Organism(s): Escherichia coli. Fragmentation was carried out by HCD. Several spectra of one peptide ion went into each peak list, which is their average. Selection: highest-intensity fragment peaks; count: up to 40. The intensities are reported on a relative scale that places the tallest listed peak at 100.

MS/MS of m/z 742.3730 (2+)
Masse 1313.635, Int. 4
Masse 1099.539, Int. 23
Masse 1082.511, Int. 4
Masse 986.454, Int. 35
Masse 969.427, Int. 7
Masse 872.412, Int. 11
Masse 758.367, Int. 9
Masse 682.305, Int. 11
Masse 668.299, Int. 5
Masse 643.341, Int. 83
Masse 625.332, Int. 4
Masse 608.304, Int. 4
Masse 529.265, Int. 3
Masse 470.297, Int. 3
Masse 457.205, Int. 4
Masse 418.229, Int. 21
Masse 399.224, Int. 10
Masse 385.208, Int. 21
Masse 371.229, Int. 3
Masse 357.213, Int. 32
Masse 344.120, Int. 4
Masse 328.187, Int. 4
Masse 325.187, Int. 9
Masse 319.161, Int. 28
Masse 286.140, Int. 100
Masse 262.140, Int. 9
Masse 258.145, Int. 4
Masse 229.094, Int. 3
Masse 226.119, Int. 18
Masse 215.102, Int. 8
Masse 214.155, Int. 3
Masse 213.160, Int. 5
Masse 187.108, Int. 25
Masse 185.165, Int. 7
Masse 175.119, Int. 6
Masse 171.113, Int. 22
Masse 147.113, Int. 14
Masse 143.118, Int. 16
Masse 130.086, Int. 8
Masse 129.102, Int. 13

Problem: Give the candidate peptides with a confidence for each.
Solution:
- VADVINNDPQVGDK, very high, 99%

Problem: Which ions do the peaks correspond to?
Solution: 129.102 y1-H2O, 130.086 y1-NH3, 143.118 a2, 147.113 y1, 171.113 b2, 185.165 internal VI-CO, 187.108 internal DV-CO, 213.160 internal VI, 215.102 internal DV, 226.119 internal PQ, 229.094 internal NN, 258.145 a3, 262.140 y2, 286.140 b3, 319.161 y3, 325.187 internal PQV, 328.187 internal DVI, 344.120 internal NND, 357.213 a4, 385.208 b4, 399.224 internal ADVI, 418.229 y4, 457.205 internal INND, 529.265 y5-NH3, 625.332 y6-H2O, 643.341 y6, 758.367 y7, 872.412 y8, 969.427 y9-NH3, 986.454 y9, 1082.511 y10-NH3, 1099.539 y10, 1313.635 y12

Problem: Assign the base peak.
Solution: Assignment for m/z 286.140: b3, i.e. the first 3 residues (VAD), charge 1+.